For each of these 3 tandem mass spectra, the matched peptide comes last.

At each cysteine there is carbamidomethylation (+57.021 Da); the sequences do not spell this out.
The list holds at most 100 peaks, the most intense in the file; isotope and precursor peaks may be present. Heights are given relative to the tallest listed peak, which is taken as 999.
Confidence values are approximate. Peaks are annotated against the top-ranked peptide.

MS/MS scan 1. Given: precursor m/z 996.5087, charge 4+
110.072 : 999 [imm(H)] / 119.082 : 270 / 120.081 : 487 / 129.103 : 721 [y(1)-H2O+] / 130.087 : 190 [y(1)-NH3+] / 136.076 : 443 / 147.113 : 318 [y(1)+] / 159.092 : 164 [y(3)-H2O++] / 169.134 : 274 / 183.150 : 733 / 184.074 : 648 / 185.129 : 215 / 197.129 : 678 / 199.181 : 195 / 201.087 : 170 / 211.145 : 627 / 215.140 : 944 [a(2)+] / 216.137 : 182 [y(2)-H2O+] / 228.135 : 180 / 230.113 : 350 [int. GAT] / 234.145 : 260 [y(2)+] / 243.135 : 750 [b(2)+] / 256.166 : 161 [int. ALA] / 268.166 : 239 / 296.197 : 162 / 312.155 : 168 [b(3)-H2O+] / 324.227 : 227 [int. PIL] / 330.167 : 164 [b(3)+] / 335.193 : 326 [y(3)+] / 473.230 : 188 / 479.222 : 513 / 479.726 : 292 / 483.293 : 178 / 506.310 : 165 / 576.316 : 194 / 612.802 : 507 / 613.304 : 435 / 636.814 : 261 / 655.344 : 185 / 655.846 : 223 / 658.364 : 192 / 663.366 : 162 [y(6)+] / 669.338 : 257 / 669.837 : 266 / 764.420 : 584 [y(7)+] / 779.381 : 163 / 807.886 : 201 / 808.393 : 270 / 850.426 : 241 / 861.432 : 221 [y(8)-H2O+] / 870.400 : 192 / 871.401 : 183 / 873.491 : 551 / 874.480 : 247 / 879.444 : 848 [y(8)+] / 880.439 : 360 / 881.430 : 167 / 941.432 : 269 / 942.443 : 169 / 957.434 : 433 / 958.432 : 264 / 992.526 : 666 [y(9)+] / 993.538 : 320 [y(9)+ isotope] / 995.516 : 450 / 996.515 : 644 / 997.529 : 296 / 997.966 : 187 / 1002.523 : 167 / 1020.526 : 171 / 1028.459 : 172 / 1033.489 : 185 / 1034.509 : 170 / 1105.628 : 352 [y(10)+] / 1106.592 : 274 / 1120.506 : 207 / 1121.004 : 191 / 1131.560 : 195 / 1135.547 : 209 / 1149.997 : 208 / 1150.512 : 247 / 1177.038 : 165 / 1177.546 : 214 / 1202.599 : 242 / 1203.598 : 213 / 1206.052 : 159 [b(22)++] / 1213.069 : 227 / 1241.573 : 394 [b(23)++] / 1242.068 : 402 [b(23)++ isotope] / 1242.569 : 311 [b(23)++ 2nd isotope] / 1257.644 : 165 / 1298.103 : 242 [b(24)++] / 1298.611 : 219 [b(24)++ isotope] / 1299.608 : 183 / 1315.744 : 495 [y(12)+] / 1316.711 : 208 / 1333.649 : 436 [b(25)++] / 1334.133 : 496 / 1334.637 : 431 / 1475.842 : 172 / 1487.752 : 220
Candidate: LESAEAGATDSREEWESQLAHLALAPILIDTTNLTSK isolated at M+2
Posterior probability: 90%
Competing matches: none
Mods: none; Elemental formula: C172H278N46O62; Source protein: Exopolyphosphatase (NCU06310, Q7SAC1); Taxon: Neurospora crassa; Neutral mass: 3982.006 Da (M+2 peak); Residues whose order the peaks leave open: L1-E2, A4-L22, P26-I27, T32-L34

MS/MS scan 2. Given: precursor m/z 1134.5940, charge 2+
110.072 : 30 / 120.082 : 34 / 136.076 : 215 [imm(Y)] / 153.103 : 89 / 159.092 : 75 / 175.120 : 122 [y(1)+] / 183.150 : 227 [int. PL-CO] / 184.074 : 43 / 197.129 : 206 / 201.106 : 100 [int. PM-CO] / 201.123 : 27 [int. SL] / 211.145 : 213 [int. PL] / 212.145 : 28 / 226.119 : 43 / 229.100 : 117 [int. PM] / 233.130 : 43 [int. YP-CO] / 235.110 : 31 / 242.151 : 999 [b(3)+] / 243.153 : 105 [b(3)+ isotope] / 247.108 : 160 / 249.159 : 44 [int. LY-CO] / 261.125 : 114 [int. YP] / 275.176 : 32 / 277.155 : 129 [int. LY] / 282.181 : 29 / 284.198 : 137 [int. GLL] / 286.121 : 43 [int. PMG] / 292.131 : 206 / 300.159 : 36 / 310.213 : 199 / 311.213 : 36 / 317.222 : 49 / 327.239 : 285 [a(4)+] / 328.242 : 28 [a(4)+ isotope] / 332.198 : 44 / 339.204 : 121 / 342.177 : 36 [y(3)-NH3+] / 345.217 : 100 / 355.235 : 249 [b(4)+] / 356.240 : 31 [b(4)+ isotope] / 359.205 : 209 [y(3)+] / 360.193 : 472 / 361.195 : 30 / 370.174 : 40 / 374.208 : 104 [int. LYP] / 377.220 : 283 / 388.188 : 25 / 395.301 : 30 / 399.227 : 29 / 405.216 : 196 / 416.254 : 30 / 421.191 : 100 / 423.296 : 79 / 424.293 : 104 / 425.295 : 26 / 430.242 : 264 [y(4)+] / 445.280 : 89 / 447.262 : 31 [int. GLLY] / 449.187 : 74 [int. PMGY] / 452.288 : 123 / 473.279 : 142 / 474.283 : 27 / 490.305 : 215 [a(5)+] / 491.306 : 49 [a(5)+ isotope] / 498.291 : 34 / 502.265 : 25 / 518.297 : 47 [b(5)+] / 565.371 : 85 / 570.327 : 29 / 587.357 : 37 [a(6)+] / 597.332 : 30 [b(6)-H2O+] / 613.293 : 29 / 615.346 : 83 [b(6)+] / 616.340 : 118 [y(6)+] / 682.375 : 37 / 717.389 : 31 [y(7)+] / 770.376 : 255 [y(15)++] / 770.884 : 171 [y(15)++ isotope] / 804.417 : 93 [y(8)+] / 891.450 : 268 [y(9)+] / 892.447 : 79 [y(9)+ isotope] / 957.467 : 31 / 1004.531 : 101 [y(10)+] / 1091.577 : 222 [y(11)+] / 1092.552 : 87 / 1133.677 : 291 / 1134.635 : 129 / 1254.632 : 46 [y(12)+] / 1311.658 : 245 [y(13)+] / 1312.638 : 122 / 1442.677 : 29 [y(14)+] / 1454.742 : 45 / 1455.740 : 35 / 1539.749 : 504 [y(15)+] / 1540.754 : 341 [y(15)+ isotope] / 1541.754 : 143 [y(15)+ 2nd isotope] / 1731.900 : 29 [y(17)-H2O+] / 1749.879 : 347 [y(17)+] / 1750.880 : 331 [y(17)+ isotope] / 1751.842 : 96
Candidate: AGLLYPLPMGYSLSSTSVAPSR isolated at M+1
Posterior probability: 99%
Competing matches: none
Mods: none; Elemental formula: C102H163N25O31S; Source protein: Mitochondrial outer membrane beta-barrel protein Tob55 (tob55, V5IKW7); Taxon: Neurospora crassa; Neutral mass: 2267.173 Da (M+1 peak); Residues whose order the peaks leave open: A1-L3, S17-V18, P20-S21

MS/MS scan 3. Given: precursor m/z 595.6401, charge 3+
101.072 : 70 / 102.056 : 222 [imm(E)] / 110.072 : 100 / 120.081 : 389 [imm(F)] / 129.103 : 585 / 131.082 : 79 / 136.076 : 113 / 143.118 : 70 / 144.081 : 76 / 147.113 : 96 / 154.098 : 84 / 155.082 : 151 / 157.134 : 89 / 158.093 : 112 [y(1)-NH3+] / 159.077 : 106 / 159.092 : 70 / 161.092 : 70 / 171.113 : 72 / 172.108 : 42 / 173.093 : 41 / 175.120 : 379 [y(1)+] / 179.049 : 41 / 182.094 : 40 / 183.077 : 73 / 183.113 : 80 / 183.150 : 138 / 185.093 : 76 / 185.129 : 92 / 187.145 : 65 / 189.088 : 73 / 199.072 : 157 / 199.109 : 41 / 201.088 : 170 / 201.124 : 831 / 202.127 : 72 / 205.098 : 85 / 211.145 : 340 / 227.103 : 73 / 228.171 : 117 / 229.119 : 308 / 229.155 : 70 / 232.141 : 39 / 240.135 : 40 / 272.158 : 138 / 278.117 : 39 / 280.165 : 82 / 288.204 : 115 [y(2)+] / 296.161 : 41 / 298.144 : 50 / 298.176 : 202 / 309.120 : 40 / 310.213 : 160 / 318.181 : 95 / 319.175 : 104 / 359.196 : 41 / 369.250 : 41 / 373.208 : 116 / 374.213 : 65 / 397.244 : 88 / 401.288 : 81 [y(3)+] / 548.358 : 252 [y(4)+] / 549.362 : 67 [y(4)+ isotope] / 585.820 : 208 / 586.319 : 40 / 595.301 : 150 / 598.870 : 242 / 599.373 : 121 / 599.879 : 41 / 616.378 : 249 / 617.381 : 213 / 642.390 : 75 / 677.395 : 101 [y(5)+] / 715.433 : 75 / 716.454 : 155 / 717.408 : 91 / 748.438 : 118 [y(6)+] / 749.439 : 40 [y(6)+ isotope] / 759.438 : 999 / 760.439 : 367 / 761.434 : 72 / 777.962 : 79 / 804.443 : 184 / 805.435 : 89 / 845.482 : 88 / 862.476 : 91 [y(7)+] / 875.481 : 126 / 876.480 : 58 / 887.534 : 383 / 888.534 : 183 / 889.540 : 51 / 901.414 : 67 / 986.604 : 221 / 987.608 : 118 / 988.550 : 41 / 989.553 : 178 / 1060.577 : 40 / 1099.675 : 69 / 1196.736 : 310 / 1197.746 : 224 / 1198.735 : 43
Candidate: FKKEEMENAEFLLR isolated at M+1
Posterior probability: 90%
Competing matches: none
Mods: none; Elemental formula: C80H126N20O24S; Source protein: 1,3-beta-glucan synthase (do, Q7S0A7); Taxon: Neurospora crassa; Neutral mass: 1783.898 Da (M+1 peak); Residues whose order the peaks leave open: F1-E7

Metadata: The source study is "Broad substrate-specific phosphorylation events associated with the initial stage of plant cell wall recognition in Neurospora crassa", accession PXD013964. This sample is of Neurospora crassa origin. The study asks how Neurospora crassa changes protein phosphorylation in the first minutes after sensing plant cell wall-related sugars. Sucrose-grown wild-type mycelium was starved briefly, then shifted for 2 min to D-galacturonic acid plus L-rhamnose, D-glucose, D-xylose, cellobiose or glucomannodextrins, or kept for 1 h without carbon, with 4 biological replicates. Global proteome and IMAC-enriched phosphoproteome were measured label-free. Experimental condition: strain: FGSC 2489; genotype: wild type; medium: Vogel's salts, pre-grown on 2% sucrose; treatment: D-xylose; dose: 2 mM; time: 2 minute. The digesting enzyme was trypsin. Note that the instrument was Q Exactive.